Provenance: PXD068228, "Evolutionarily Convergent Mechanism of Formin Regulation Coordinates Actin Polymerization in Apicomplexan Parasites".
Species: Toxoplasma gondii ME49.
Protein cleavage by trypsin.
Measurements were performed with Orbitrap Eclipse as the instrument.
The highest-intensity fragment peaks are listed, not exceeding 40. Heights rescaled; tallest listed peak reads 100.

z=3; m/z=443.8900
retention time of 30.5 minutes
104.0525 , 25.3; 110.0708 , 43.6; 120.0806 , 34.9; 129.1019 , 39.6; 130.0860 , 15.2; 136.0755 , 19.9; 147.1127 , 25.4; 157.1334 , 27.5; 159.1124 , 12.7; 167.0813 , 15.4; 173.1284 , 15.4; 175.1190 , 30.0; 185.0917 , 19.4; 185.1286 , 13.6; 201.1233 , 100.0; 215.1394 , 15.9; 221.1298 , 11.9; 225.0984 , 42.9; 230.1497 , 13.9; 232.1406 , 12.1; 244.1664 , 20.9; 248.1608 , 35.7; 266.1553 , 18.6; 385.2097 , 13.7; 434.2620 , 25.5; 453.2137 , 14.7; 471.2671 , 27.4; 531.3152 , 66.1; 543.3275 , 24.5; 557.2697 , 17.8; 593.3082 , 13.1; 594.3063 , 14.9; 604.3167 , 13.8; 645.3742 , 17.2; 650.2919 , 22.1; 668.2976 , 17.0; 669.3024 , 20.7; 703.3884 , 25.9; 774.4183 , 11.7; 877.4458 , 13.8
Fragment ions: imm M at 104.0525, imm H at 110.0708, y1-H2O at 129.1019, y1-NH3 at 130.0860, y1 at 147.1127, internal-PS-H2O at 167.0813, internal-PS at 185.0917, a2 at 201.1233, internal-SH at 225.0984, y2-H2O at 230.1497, y2 at 248.1608, internal-PSVT at 385.2097, y4 at 434.2620, b4 at 453.2137, y5 at 531.3152, b6-H2O at 650.2919, b6 at 668.2976, y8 at 877.4458
Matches: {"DLSHSQMPSVTK": "90%"}
Mods: none
Chemical formula: C55H92N16O20S
Mass error: +6.5 ppm
Source protein: T-complex protein 1 subunit epsilon (TGME49_202370, S8F368)
Protein's organism: Toxoplasma gondii